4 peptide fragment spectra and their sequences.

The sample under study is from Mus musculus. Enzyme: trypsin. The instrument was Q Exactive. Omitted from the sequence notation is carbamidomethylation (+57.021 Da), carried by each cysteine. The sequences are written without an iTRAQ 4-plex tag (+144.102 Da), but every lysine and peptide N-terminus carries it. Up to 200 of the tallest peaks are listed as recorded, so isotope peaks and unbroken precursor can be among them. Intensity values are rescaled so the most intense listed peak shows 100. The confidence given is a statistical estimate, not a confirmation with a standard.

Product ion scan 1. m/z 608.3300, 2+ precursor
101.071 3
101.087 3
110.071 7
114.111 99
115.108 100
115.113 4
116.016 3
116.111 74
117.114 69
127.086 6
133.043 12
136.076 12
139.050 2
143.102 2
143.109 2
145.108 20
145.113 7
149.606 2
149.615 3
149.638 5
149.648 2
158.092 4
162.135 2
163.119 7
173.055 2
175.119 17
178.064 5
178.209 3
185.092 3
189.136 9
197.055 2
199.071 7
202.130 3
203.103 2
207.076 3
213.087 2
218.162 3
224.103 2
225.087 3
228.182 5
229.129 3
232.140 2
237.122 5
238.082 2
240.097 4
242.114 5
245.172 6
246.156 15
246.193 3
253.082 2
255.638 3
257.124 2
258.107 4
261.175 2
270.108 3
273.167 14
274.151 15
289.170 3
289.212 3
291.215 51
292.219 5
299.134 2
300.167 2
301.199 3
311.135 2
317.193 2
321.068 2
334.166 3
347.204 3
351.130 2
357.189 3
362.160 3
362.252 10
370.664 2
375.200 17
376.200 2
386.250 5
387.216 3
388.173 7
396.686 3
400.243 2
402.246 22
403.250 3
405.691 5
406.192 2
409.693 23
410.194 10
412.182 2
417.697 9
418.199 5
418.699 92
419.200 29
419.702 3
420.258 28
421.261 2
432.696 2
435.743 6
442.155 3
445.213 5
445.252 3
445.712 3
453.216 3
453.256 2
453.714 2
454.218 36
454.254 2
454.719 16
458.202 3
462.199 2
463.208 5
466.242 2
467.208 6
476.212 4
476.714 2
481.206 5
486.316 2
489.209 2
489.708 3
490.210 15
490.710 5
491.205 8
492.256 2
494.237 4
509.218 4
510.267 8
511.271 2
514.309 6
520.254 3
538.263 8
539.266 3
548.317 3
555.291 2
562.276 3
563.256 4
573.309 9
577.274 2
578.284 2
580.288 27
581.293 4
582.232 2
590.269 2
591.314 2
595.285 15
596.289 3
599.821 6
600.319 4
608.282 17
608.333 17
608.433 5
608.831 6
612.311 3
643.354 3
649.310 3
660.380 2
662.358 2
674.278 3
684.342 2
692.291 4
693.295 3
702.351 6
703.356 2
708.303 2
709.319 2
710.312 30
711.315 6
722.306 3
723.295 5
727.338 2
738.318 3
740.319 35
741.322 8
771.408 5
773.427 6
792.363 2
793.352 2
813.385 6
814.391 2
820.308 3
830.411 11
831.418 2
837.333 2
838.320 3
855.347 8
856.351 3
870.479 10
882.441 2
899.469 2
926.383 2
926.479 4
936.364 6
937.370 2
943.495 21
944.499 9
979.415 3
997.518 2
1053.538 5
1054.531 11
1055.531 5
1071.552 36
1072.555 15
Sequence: QLQEQQAAR
Assignment confidence: 99%
Cleavages seen: 8 of 8; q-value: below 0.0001
Fragment assignments:
- imm Q, 101.07
- reporter, 114.11
- reporter, 115.11
- reporter, 115.11
- reporter, 116.11
- reporter, 117.11
- whole tag, 145.11
- y1-NH3, 158.09
- y1, 175.12
- y2-NH3, 229.13
- a1, 245.17
- y2, 246.16
- b1, 273.17
- y3-NH3, 300.17
- y3, 317.19
- b2, 386.25
- y4, 445.25
- a3, 486.32
- b3, 514.31
- y5, 573.31
- p-NH3²⁺, 599.82
- p-NH3²⁺ M+1, 600.32
- p²⁺, 608.33
- p²⁺ M+1, 608.83
- b4, 643.35
- y6-H2O, 684.34
- y6, 702.35
- y6 M+1, 703.36
- b5, 771.41
- y7-NH3, 813.39
- y7-NH3 M+1, 814.39
- y7, 830.41
- y7 M+1, 831.42
- b6-NH3, 882.44
- b6, 899.47
- y8, 943.50
- y8 M+1, 944.50

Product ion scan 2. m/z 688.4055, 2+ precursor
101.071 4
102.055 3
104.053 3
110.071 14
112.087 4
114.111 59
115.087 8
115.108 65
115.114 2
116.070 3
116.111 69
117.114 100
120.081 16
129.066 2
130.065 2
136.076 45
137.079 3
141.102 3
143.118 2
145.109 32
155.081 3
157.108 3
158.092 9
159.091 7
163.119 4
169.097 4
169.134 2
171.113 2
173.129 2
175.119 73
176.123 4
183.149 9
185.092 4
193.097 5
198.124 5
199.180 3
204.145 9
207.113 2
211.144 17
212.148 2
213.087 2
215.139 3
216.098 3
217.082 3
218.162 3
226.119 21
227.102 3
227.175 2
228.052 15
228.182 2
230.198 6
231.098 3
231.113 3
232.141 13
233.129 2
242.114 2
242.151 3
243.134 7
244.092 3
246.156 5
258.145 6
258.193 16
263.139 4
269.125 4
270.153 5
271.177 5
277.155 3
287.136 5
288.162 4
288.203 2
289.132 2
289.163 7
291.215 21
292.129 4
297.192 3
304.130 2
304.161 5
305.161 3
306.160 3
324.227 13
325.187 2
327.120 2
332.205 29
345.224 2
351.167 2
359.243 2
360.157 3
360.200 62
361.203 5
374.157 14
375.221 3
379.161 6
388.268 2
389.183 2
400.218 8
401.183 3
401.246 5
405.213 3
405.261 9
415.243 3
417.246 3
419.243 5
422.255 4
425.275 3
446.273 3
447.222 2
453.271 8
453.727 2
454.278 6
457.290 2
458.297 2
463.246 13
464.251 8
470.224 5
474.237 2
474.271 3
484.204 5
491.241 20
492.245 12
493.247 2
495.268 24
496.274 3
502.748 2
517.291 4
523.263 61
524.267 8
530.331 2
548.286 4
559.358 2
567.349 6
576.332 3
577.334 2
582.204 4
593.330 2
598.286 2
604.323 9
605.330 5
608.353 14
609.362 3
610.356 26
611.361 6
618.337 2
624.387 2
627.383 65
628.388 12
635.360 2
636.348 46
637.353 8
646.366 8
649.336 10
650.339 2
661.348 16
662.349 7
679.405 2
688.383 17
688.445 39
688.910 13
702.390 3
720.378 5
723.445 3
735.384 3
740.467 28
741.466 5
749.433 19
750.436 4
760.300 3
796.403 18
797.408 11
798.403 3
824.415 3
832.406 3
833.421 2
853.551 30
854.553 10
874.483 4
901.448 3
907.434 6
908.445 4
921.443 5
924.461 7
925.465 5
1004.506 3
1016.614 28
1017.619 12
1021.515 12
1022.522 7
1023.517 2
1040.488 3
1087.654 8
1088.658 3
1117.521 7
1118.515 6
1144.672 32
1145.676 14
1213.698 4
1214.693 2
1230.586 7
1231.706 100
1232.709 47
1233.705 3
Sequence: SGAYLIPLLER
Assignment confidence: 99%
Cleavages seen: 10 of 10; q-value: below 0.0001
Fragment assignments:
- int GA-CO, 101.07
- imm E, 102.06
- imm R-NH3, 112.09
- reporter, 114.11
- reporter, 115.11
- reporter, 115.11
- reporter, 116.11
- reporter, 117.11
- int GA, 129.07
- imm Y, 136.08
- imm Y M+1, 137.08
- whole tag, 145.11
- y1-H2O, 157.11
- y1-NH3, 158.09
- y1, 175.12
- y1 M+1, 176.12
- int IP-CO, 183.15
- int LI-CO, 199.18
- a1, 204.15
- int IP, 211.14
- int IP M+1, 212.15
- int LE-CO, 215.14
- int LI, 227.18
- b1, 232.14
- int LE, 243.13
- int YL, 277.16
- y2-NH3, 287.14
- b2, 289.16
- int GAY, 292.13
- y2, 304.16
- y2 M+1, 305.16
- int LIP, 324.23
- a3, 332.21
- b3, 360.20
- b3 M+1, 361.20
- y3-NH3, 400.22
- int GAYL, 405.21
- y3, 417.25
- int PLLE, 453.27
- a4, 495.27
- a4 M+1, 496.27
- b4, 523.26
- b4 M+1, 524.27
- y4, 530.33
- a5, 608.35
- a5 M+1, 609.36
- y5-NH3, 610.36
- y5-NH3 M+1, 611.36
- b5-H2O, 618.34
- y5, 627.38
- y5 M+1, 628.39
- b5, 636.35
- b5 M+1, 637.35
- p-H2O²⁺, 679.41
- y6-NH3, 723.45
- y6, 740.47
- y6 M+1, 741.47
- b6, 749.43
- b6 M+1, 750.44
- y7, 853.55
- y7 M+1, 854.55
- y8, 1016.61
- y8 M+1, 1017.62
- y9, 1087.65
- y9 M+1, 1088.66
- y10, 1144.67
- y10 M+1, 1145.68

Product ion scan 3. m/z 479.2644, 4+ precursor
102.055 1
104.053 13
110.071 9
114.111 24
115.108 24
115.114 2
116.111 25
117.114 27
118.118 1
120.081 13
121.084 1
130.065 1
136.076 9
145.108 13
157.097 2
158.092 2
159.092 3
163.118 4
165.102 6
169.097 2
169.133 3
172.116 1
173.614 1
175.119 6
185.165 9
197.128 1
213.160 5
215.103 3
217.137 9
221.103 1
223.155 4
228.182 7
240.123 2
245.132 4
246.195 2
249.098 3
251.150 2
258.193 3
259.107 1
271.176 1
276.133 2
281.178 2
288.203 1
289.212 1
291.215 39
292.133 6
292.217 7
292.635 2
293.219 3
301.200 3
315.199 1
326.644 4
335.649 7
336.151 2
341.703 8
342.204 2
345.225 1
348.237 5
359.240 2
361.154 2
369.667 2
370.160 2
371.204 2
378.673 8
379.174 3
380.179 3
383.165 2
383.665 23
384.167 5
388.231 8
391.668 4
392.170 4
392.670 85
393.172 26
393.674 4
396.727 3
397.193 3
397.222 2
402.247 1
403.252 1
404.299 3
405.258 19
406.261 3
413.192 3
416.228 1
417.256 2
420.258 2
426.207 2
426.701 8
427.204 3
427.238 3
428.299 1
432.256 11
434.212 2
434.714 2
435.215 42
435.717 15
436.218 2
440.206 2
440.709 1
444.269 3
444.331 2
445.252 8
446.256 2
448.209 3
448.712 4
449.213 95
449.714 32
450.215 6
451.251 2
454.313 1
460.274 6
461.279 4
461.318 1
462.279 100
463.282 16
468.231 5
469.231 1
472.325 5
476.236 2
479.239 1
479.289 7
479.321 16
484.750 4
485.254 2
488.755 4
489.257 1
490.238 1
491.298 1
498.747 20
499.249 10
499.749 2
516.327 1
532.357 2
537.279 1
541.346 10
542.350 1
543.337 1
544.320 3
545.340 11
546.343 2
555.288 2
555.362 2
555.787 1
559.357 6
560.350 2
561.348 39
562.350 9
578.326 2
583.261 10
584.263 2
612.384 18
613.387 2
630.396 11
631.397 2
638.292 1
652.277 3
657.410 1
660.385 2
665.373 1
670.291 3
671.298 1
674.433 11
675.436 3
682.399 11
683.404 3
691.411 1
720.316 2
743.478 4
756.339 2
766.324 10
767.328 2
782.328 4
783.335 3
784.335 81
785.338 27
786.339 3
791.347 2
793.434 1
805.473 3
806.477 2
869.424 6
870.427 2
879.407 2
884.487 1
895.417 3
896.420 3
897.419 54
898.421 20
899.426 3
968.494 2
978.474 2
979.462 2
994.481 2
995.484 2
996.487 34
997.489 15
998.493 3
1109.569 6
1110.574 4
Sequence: DHADSNIVIMLVGNK
Assignment confidence: 99%
Cleavages seen: 13 of 14; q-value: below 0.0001
Fragment assignments:
- imm M, 104.05
- imm H, 110.07
- reporter, 114.11
- reporter, 115.11
- reporter, 115.11
- reporter, 116.11
- reporter, 117.11
- reporter M+1, 118.12
- whole tag, 145.11
- int VG, 157.10
- int IV-CO, 185.17
- int IV, 213.16
- int IM-CO, 217.14
- int IM, 245.13
- y4²⁺, 281.18
- y1, 291.22
- b4²⁺, 292.13
- y1 M+1, 292.22
- b4²⁺ M+1, 292.64
- y1 M+2, 293.22
- b5-H2O²⁺, 326.64
- b5²⁺, 335.65
- b5²⁺ M+1, 336.15
- b6-H2O²⁺, 383.67
- b6-H2O²⁺ M+1, 384.17
- y2-NH3, 388.23
- b6²⁺, 392.67
- b6²⁺ M+1, 393.17
- b6²⁺ M+2, 393.67
- b2, 397.19
- y2, 405.26
- y2 M+1, 406.26
- b7-H2O²⁺, 440.21
- b7-H2O²⁺ M+1, 440.71
- y3-H2O, 444.27
- y3-NH3, 445.25
- y3-NH3 M+1, 446.26
- b7²⁺, 449.21
- b7²⁺ M+1, 449.71
- b7²⁺ M+2, 450.22
- y3, 462.28
- y3 M+1, 463.28
- b3, 468.23
- b3 M+1, 469.23
- b8-NH3²⁺, 490.24
- b8²⁺, 498.75
- b8²⁺ M+1, 499.25
- b8²⁺ M+2, 499.75
- y4-H2O, 543.34
- y4-NH3, 544.32
- b9²⁺, 555.29
- b9²⁺ M+1, 555.79
- y4, 561.35
- y4 M+1, 562.35
- b4, 583.26
- b4 M+1, 584.26
- b5-H2O, 652.28
- y5-NH3, 657.41
- b5, 670.29
- b5 M+1, 671.30
- y5, 674.43
- y5 M+1, 675.44
- a6, 756.34
- b6-H2O, 766.32
- b6-H2O M+1, 767.33
- b6, 784.34
- b6 M+1, 785.34
- b6 M+2, 786.34
- y6, 805.47
- y6 M+1, 806.48
- a7, 869.42
- a7 M+1, 870.43
- b7-H2O, 879.41
- b7, 897.42
- b7 M+1, 898.42
- b7 M+2, 899.43
- a8, 968.49
- b8-H2O, 978.47
- b8-NH3, 979.46
- b8, 996.49
- b8 M+1, 997.49
- b8 M+2, 998.49
- b9, 1109.57
- b9 M+1, 1110.57

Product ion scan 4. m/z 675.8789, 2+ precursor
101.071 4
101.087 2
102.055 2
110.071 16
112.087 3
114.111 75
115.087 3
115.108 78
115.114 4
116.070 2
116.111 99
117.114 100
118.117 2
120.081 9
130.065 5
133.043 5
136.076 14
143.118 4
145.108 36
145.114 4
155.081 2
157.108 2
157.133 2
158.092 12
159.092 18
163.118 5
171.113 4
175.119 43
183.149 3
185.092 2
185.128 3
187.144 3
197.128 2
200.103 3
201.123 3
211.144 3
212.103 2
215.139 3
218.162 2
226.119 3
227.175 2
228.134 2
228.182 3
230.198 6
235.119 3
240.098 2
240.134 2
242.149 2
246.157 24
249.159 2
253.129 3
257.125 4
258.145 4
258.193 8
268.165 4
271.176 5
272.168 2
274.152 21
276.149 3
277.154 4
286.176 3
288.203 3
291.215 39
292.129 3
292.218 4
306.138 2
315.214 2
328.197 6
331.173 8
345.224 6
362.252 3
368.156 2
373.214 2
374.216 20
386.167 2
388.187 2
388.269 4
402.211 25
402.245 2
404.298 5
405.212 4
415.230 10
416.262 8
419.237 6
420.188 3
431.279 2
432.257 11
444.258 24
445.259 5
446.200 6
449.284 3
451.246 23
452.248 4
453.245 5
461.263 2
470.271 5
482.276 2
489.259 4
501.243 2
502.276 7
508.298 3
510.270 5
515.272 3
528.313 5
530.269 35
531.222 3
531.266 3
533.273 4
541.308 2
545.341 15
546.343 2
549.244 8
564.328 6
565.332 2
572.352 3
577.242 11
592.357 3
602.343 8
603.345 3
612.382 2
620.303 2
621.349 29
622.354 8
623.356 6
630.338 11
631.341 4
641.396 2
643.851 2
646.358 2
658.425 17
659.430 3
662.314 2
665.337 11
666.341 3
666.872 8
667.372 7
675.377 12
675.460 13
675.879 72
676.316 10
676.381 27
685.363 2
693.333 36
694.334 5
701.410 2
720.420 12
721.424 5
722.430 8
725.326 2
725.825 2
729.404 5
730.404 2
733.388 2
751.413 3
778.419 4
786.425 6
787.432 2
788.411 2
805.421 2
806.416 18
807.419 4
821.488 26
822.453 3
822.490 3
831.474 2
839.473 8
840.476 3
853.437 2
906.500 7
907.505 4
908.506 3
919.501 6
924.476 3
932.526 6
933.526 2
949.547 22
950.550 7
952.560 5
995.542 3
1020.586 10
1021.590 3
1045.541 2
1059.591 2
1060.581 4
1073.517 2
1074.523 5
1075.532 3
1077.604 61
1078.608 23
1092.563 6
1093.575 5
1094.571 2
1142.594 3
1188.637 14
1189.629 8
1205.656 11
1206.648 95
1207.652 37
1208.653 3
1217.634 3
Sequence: EGAQYLLSGLR
Assignment confidence: 99%
Cleavages seen: 10 of 10; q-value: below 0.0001
Fragment assignments:
- imm Q, 101.07
- imm E, 102.06
- imm R-NH3, 112.09
- reporter, 114.11
- reporter, 115.11
- reporter, 115.11
- reporter, 116.11
- reporter, 117.11
- reporter M+1, 118.12
- imm Y, 136.08
- int GL-CO, 143.12
- whole tag, 145.11
- y1-H2O, 157.11
- y1-NH3, 158.09
- int GL, 171.11
- y1, 175.12
- int AQ, 200.10
- int LS, 201.12
- int LL, 227.18
- int LSG-H2O, 240.13
- a1, 246.16
- int YL-CO, 249.16
- int GAQ, 257.13
- int LSG, 258.15
- y2-NH3, 271.18
- b1, 274.15
- int YL, 277.15
- y2, 288.20
- int QY, 292.13
- y3-NH3, 328.20
- b2, 331.17
- y3, 345.22
- a3, 374.22
- b3, 402.21
- y7-H2O²⁺, 402.25
- int QYL, 405.21
- y4-NH3, 415.23
- int GAQY, 420.19
- y4, 432.26
- a4, 502.28
- y5-NH3, 528.31
- b4, 530.27
- y5, 545.34
- y5 M+1, 546.34
- y6-NH3, 641.40
- y6, 658.43
- y6 M+1, 659.43
- a5, 665.34
- a5 M+1, 666.34
- p-H2O²⁺, 666.87
- p-H2O²⁺ M+1, 667.37
- p²⁺, 675.88
- p²⁺ M+1, 676.38
- b5, 693.33
- b5 M+1, 694.33
- a6, 778.42
- b6-H2O, 788.41
- b6, 806.42
- b6 M+1, 807.42
- y7, 821.49
- y7 M+1, 822.49
- b7, 919.50
- y8-NH3, 932.53
- y8-NH3 M+1, 933.53
- y8, 949.55
- y8 M+1, 950.55
- y9, 1020.59
- y9 M+1, 1021.59
- b9-H2O, 1045.54
- y10-H2O, 1059.59
- y10-NH3, 1060.58
- y10, 1077.60
- y10 M+1, 1078.61